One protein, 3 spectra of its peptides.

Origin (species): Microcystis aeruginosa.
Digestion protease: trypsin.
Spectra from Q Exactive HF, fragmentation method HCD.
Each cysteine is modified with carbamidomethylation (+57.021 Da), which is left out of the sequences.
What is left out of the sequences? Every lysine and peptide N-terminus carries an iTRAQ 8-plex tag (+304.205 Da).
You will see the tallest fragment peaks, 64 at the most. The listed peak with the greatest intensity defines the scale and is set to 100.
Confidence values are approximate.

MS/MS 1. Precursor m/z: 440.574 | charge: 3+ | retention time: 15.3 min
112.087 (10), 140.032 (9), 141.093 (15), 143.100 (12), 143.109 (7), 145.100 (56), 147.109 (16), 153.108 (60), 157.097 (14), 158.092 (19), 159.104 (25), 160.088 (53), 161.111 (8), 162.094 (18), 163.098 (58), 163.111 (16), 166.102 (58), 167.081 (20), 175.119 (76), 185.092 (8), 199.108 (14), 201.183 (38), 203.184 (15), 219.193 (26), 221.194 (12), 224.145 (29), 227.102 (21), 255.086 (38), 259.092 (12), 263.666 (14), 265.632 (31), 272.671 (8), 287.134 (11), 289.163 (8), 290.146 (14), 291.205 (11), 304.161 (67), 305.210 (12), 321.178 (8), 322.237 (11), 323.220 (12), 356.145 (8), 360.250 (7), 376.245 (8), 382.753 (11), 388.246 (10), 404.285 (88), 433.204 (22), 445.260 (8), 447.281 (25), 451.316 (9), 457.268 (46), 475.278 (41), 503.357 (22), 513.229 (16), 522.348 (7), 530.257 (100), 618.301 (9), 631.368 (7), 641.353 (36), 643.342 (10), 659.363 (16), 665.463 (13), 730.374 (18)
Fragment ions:
112.087,immonium R-NH3
158.092,y1-NH3
175.119,y1
265.632,y4^2+
287.134,y2-NH3
304.161,y2
356.145,int(PEE)
433.204,y3
475.278,b2-H2O
513.229,y4-NH3
530.257,y4
643.342,y5
659.363,b4-H2O
730.374,y6
Candidates:
1) TSPSLPEER (confidence 99%)

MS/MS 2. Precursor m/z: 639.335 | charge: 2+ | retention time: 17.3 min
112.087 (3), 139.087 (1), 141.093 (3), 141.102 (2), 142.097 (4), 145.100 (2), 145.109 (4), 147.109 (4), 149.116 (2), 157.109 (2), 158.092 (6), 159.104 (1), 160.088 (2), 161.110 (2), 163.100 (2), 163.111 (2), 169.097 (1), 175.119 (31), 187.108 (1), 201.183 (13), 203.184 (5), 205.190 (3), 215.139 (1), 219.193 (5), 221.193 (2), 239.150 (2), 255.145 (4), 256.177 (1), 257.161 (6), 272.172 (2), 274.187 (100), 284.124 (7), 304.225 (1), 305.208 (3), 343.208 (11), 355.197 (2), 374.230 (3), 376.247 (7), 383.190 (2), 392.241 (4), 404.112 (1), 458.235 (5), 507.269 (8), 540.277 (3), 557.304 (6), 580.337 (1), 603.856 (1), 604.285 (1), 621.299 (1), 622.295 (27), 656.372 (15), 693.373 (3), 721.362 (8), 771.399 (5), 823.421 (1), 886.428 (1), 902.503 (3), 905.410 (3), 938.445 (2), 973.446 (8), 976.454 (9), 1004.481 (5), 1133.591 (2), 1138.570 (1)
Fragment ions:
112.087,immonium R-NH3
141.102,int(PA-CO)
157.109,y1-H2O
158.092,y1-NH3
169.097,int(PA)
175.119,y1
256.177,y2-H2O
257.161,y2-NH3
274.187,y2
284.124,int(PAD)
383.190,int(DVPA)
392.241,b1
507.269,b2
540.277,y5-NH3
557.304,y5
604.285,b3-H2O
622.295,b3
656.372,y6
693.373,a4
721.362,b4
771.399,y7
886.428,y8
1004.481,b7
Candidates:
1) SDDVPADVR (confidence 99%)

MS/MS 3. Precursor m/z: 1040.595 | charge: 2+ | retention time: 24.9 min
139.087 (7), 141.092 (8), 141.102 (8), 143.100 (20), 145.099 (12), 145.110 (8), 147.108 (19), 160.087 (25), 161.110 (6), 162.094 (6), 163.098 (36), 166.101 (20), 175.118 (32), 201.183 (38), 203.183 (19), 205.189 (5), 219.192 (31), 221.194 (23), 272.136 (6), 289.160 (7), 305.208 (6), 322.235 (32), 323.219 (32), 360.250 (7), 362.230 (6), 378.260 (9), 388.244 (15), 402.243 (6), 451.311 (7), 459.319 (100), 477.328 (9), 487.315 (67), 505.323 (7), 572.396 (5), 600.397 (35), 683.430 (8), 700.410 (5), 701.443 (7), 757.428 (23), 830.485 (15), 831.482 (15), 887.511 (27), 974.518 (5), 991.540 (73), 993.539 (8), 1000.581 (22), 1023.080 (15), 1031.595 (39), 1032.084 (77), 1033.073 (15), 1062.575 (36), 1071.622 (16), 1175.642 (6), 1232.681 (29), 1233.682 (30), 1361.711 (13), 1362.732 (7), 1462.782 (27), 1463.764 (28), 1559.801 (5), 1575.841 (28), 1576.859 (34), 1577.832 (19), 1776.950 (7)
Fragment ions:
175.118,y1
272.136,y2-NH3
289.160,y2
378.260,a1
402.243,y3
477.328,a2
487.315,b2-H2O
505.323,b2
600.397,b3-H2O
700.410,y6
701.443,b4-H2O
757.428,y7
830.485,b5-H2O
831.482,b5-H2O M+1
887.511,b6-H2O
974.518,y9-NH3
991.540,y9
1000.581,b7-H2O
1031.595,precursor-H2O^2+
1032.084,precursor-NH3^2+
1062.575,y10
1071.622,b8-H2O
1175.642,y11
1232.681,y12
1233.682,y12 M+1
1361.711,y13
1462.782,y14
1575.841,y15
Candidates:
1) TVLTEGIAPHGGQLINR (confidence 99%)

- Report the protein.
  Sulfate adenylyltransferase (sat, B0JW81).

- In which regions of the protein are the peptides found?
  TVLTEGIAPHGGQLINR (2-18), SDDVPADVR (232-240), TSPSLPEER (343-351).

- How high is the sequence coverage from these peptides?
  That is 35 of 389 residues, so 9%.